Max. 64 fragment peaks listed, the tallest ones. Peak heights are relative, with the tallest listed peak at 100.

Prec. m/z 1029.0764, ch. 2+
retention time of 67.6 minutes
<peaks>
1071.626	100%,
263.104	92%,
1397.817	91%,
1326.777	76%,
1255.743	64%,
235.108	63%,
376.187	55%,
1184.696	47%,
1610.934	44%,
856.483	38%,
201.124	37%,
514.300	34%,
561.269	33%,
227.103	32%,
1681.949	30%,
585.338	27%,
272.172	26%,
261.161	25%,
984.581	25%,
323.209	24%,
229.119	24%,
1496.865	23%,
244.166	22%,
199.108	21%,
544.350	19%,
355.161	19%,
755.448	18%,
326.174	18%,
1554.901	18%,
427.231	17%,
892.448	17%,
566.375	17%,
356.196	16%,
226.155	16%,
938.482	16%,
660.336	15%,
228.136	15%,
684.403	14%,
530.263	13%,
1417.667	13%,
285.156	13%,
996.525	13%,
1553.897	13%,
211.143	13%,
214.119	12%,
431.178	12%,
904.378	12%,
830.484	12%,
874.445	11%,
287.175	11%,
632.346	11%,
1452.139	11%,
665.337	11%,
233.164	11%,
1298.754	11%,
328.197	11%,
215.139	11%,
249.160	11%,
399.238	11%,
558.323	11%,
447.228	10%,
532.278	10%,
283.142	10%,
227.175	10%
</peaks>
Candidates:
  DFLAGGVAAAISKTAVAPIER, probability 0.99
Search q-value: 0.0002 | From protein: ADP/ATP translocase 2 (SLC25A5, P05141) | Residues: 11-31 | Organism: Homo sapiens
Identified fragments:
* 1071.626 = y10
* 263.104 = b2
* 1397.817 = y14
* 1326.777 = y13
* 1255.743 = y12
* 235.108 = a2
* 376.187 = b3
* 1184.696 = y11
* 1610.934 = y17
* 856.483 = y8
* 201.124 = int IS
* 514.300 = y4
* 561.269 = b6
* 1681.949 = y18
* 585.338 = y5
* 261.161 = int FL
* 984.581 = y9
* 1496.865 = y15
* 755.448 = y7
* 1554.901 = y16 13C
* 660.336 = b7
* 228.136 = int GVA
* 684.403 = y6
* 285.156 = int AGGV
* 1553.897 = y16
* 211.143 = int PI
* 214.119 = int GGV
* 632.346 = a7
* 233.164 = int FL-CO
* 399.238 = y3-H2O
* 447.228 = b4

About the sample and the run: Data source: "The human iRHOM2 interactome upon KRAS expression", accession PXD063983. The analysed material came from Homo sapiens. The study asks which proteins bind the ADAM17 cofactor iRhom2 when oncogenic KRAS signalling is active. HA-tagged iRhom2, or empty vector as a bait control, was pulled down with anti-HA beads from HEK293T cells co-expressing GFP or KRAS G12V, in three independent experiments. The sample: material: cells (anti-HA immunoprecipitate); genotype: HA-iRhom2 wild type; treatment: KRAS G12V expression; medium: DMEM high glucose with 10% FBS; extract: anti-HA pull-down, on-bead tryptic digest. The sample was digested using trypsin. Mass spectrometer: Q Exactive. Fragmentation method: HCD.